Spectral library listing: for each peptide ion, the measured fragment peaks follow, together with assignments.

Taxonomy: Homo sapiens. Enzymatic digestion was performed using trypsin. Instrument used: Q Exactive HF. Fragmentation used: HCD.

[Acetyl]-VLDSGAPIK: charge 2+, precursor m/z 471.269
<peaks>
110.072 (19)
114.092 (100) a1
115.087 (9)
120.081 (28)
128.107 (21)
129.103 (32) y1-H2O
130.087 (18) y1-NH3
136.076 (18)
147.113 (34) y1
158.092 (8)
167.082 (10)
175.119 (39)
181.170 (14)
183.150 (27) internal-PI-CO
197.129 (8)
199.181 (46)
201.123 (15) internal-LD-CO
209.165 (12)
211.144 (17) internal-PI
227.176 (64) a2
229.118 (22) internal-LD
245.077 (26)
255.145 (14)
272.172 (89)
329.155 (10)
342.202 (27) a3
357.250 (68) y3
358.164 (13)
443.242 (8)
485.309 (8) y5
530.347 (9)
572.342 (30) y6
599.324 (32)
645.339 (13)
648.328 (10)
656.838 (61)
668.339 (10)
687.370 (77) y7
800.457 (20) y8
926.475 (9)
</peaks>
Confidence: probable

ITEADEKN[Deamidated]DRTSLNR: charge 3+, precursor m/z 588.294
<peaks>
110.072 (75)
129.103 (61)
136.076 (16)
147.113 (15)
173.093 (21)
175.119 (57) y1
187.145 (11) a2
201.087 (15)
201.124 (14)
209.140 (16)
211.441 (28)
215.139 (11) b2
237.135 (20)
241.082 (17)
262.131 (12)
270.109 (13)
272.171 (63)
280.141 (79)
289.163 (21) y2
351.213 (11)
379.211 (17)
402.246 (14) y3
431.232 (19) y7++
473.283 (55)
503.260 (15)
517.259 (57)
552.781 (13)
560.284 (15)
571.221 (20)
572.211 (13)
601.346 (16)
646.310 (11)
668.337 (25)
730.380 (12)
774.864 (12) y13++
782.334 (37)
797.381 (100)
825.390 (13) y14++
860.425 (16)
896.448 (77)
</peaks>
Confidence: probable

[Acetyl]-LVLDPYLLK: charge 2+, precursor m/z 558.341
<peaks>
110.072 (5)
114.092 (8)
120.081 (8)
128.107 (100) a1
129.102 (8) y1-H2O
130.065 (21)
130.086 (5) y1-NH3
136.076 (8) imm. Y
145.061 (9)
147.113 (10) y1
159.092 (19)
162.087 (8)
175.119 (5)
181.170 (6)
199.181 (8)
209.165 (7)
227.176 (77) a2
233.129 (7) internal-PY-CO
255.170 (24) b2
260.197 (12) y2
261.123 (17) internal-PY
300.155 (6)
373.282 (12) y3
374.209 (24) internal-PYL
376.150 (9) internal-DPY
413.167 (6)
461.242 (5)
474.304 (9)
475.307 (11)
487.294 (8) internal-PYLL
489.235 (13) internal-LDPY
587.387 (5)
588.392 (7)
602.319 (18)
633.398 (77) y5
666.301 (6)
715.404 (7)
748.426 (11) y6
861.509 (33) y7
960.576 (8) y8
</peaks>
Confidence: probable